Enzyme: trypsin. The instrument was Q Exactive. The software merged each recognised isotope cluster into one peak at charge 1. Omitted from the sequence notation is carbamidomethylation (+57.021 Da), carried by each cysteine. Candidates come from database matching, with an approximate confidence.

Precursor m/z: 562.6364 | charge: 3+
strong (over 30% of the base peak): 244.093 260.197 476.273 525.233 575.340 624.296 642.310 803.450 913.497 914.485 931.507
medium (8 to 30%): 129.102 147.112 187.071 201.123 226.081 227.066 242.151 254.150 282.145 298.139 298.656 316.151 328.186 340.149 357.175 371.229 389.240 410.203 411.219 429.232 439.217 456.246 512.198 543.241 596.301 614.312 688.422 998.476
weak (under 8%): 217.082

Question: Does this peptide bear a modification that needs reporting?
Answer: No, there is none to report.

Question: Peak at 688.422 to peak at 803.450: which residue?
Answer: The gap comes to 115.028. The residue that fits is aspartate (D), residue mass 115.027.

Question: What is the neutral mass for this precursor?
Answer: It comes to 1684.887 Da, via (m/z − 1.00728) × 3.

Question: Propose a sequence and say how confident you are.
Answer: EGLQDVIQDIVSEIK, 0.99

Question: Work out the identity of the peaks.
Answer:
y1 147.112
y2 260.197
y3 389.240
y4 476.273
y5 575.340
y6 688.422
y7 803.450
y8 931.507
b2 187.071
b5 543.241
b6 642.310
b9 998.476
y1-H2O 129.102
y3-H2O 371.229
y8-H2O 913.497
y8-NH3 914.485
b3-H2O 282.145
b4-H2O 410.203
b5-H2O 525.233
b6-H2O 624.296
a6 614.312
int(SE) 217.082
int(LQ) 242.151
int(QD) 244.093
int(VSE-H2O) 298.139
int(VSE) 316.151
int(DVI) 328.186
int(LQD) 357.175
int(IVSE) 429.232
int(LQDV) 456.246